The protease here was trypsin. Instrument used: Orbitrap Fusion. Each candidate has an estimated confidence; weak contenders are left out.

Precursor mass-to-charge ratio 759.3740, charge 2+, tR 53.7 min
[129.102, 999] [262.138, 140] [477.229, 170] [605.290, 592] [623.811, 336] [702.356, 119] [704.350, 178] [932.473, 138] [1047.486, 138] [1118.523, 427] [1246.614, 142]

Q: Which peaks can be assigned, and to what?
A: 262.138: y2; 477.229: y4; 605.290: y6; 704.350: y7; 932.473: y9; 1047.486: y10; 1118.523: y11; 1246.614: y12; 623.811: y12 2+; 129.102: y1-H2O

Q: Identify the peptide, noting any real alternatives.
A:
- DGVKADDLVGASQDK, 99%

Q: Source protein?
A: Thioredoxin H-type (TRXH, P80028), residues 88 to 102.

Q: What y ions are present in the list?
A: y2, y4, y6, y7, y9, y10, y11 and y12.